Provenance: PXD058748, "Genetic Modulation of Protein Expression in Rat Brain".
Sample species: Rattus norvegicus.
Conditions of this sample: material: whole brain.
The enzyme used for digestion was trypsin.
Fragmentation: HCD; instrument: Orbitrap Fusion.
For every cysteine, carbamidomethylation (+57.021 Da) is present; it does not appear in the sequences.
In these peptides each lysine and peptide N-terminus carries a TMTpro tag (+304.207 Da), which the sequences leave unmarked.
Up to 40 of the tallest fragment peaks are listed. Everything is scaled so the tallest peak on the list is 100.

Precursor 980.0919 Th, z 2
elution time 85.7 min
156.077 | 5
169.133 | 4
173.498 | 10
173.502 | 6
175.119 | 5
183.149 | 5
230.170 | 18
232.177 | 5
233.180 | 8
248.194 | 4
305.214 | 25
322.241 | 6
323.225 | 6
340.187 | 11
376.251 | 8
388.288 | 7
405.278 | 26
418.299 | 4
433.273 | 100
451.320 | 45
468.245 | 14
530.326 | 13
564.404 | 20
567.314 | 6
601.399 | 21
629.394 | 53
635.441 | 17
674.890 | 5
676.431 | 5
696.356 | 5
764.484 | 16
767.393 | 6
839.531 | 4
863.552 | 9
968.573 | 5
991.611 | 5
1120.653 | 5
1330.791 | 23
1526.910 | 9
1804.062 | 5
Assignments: 451.320 y1 +K, 564.404 y2 +L, 635.441 y3 +A, 764.484 y4 +E, 863.552 y5 +V, 991.611 y6 +Q, 1120.653 y7 +E, 1330.791 y9 +PL, 1526.910 y11 +PV, 433.273 b1 +Q, 530.326 b2 +P, 629.394 b3 +V, 839.531 b5 +PL, 968.573 b6 +E, 405.278 a1, 601.399 a3, 340.187 internal PLE, 468.245 internal PLEQ, 567.314 internal PLEQV, 696.356 internal PLEQVE, 305.214 cleaved tag
Candidate peptides:
1. QPVPLEQVEALK (confidence 0.99)
Modifications: only the fixed ones; Elemental formula: C77[13C]14H153N17[15N]4O25; Theoretical neutral mass: 1958.1698 Da; Precursor mass error: -0.3 ppm; Intensity explained: 78%; Precursor neutral mass: 1958.169 Da